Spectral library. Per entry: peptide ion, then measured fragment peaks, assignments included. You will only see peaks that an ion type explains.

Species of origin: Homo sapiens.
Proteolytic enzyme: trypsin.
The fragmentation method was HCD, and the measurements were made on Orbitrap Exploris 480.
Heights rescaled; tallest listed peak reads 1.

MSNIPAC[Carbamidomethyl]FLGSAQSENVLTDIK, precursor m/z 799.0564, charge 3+
(120.080 0.882) Imm-F
(129.102 0.703) y1-H2O
(130.086 0.272) y1-NH3
(133.042 0.282) Imm-C(cam)
(147.112 0.485) y1
(191.085 0.128) a2
(200.103 0.156) int. AQ
(202.082 0.163) int. SN
(219.079 0.213) b2
(244.094 0.108) int. EN
(260.196 0.542) y2
(315.111 0.380) b3-H2O
(329.127 0.438) int. PAC[Carbamidomethyl]
(333.123 1.000) b3
(375.222 0.141) y3
(418.213 0.558) a4
(446.204 0.291) b4
(476.192 0.192) int. PAC[Carbamidomethyl]F
(476.269 0.370) y4
(921.390 0.210) b8
(931.507 0.179) y8
(1018.534 0.621) y9
(1146.606 0.279) y10
(1361.683 0.392) y13
Est. probability: 99%

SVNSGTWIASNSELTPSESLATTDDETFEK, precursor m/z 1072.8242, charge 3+
(147.112 0.155) y1
(157.096 0.114) int. PS-CO
(159.091 0.147) Imm-W
(159.112 0.174) a2
(167.080 0.179) int. PS-H2O
(185.091 0.234) int. PS
(187.107 0.219) b2
(202.081 0.217) int. NS
(217.081 0.116) int. SE
(276.155 0.143) y2
(401.166 0.257) int. PSES
(423.222 0.241) y3
(514.249 0.098) int. PSESL
(524.266 0.252) y4
(528.240 0.213) b6-H2O
(653.315 0.131) y5
(714.321 0.290) b7-H2O
(715.307 0.139) b7-NH3
(768.331 0.208) y6
(827.396 0.220) b8-H2O
(845.402 0.127) b8
(883.367 0.272) y7
(898.427 0.095) b9-H2O
(984.405 0.459) y8
(1085.459 0.784) y9
(1138.496 0.170) y10-H2O
(1156.497 1.000) y10
(1269.574 0.189) y11
(1315.591 0.099) b13-H2O
(1356.613 0.245) y12
(1485.671 0.104) y13
(1530.721 0.155) b15-NH3
(1651.748 0.125) y15-H2O
(1669.735 0.538) y15
Est. probability: 99%

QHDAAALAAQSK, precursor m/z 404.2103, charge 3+
(129.102 0.293) y1-H2O
(130.086 0.099) y1-NH3
(143.081 0.135) int. AA
(147.113 0.146) y1
(157.133 0.175) int. AL-CO
(185.128 0.088) int. AL
(198.086 0.072) int. QS-H2O
(200.102 0.124) int. AQ
(216.097 0.046) int. QS
(216.132 0.075) y2-H2O
(234.144 0.524) y2
(248.114 0.109) b2-H2O
(249.098 0.131) b2-NH3
(253.091 0.067) int. HD
(266.124 0.111) b2
(271.138 0.104) int. AAQ
(287.134 0.047) int. AQS
(344.192 0.130) y3-H2O
(345.176 0.240) y3-NH3
(358.169 0.100) int. AAQS
(362.201 0.149) y3
(363.141 0.080) b3-H2O
(364.125 0.142) b3-NH3
(381.151 0.048) b3
(395.164 0.048) int. HDAA
(433.240 0.520) y4
(434.175 0.098) b4-H2O
(435.163 0.342) b4-NH3
(452.186 0.162) b4
(486.265 0.061) y5-H2O
(495.232 0.058) a5
(504.276 1.000) y5
(506.199 0.363) b5-NH3
(523.224 0.408) b5
(566.266 0.120) a6
(576.250 0.246) b6-H2O
(577.237 0.178) b6-NH3
(594.260 0.639) b6
(617.357 0.126) y6
(688.399 0.054) y7
(707.351 0.081) b7
Est. probability: 99%

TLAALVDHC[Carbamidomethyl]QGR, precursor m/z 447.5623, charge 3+
(143.081 0.078) int. AA
(157.133 0.066) int. LA-CO
(158.092 0.016) y1-NH3
(175.119 0.099) y1
(185.128 0.074) int. LA
(187.144 1.000) a2
(197.127 0.017) b2-H2O
(215.138 0.151) b2
(256.165 0.132) int. LAA
(286.176 0.015) b3
(360.196 0.029) y3
(520.226 0.094) y4
(640.253 0.020) y5-NH3
(657.286 0.200) y5
(772.312 0.247) y6
(854.364 0.017) y7-NH3
(871.378 0.133) y7
(984.456 0.038) y8
Est. probability: 99%

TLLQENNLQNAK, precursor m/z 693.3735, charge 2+
(129.102 0.180) y1-H2O
(130.086 0.075) y1-NH3
(147.112 0.131) y1
(187.144 1.000) a2
(215.139 0.800) b2
(218.150 0.087) y2
(242.150 0.239) int. LQ
(315.165 0.063) y3-NH3
(328.224 0.045) b3
(332.191 0.185) y3
(371.192 0.045) int. LQE
(443.224 0.089) y4-NH3
(460.253 0.184) y4
(471.218 0.042) int. ENNL
(573.329 0.066) y5
(687.376 0.069) y6
(801.412 0.223) y7
(909.477 0.041) b8-NH3
(913.443 0.079) y8-NH3
(930.458 0.379) y8
(1041.497 0.218) y9-NH3
(1058.518 0.179) y9
(1171.606 0.208) y10
Est. probability: 99%